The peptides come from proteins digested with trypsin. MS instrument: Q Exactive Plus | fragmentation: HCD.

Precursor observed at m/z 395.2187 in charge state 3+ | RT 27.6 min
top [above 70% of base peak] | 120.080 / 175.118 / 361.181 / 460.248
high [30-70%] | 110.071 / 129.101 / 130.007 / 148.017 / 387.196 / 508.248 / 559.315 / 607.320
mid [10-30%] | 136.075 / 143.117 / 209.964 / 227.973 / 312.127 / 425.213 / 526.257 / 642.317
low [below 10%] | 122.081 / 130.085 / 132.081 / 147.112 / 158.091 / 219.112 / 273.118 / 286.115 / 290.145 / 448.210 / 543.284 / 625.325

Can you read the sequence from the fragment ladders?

For the precursor at m/z 395.2187 in charge state 3+, the neutral mass is 1182.634 Da.

y series read C-terminus first; origin at water plus a proton (19.018):
y1 175.118: +156.100 = R
y2 290.145: +115.027 = D
y3 361.181: +71.036 = A
y4 460.248: +99.067 = V
y5 559.315: +99.067 = V
Remaining mass between the last y ion and MH+: 624.33 = an unresolved gap

b ions: N-terminus first, starting mass one proton (1.007):
b 312.127: +311.120 = an unresolved gap
b 425.213: +113.086 = L/I
b 526.257: +101.044 = T
b 625.325: +99.068 = V

Putting the steps together: [311.120]LTVVVADR. This is not a full sequence. Leu and Ile weigh the same, so both are written L.

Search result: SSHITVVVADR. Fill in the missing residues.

The gap of 311.120 is SSH, calculated 311.123.
Peptide mass: 1182.636 Da (calculated).

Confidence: 0.99
Peaks accounted for: imm(H) 110.071; y(1)-NH3 158.091; y(1) 175.118; y(2)-NH3 273.118; y(2) 290.145; b(3) 312.127; y(3) 361.181; b(4) 425.213; y(4) 460.248; b(5)-H2O 508.248; b(5) 526.257; y(5) 559.315; b(6)-H2O 607.320; b(6) 625.325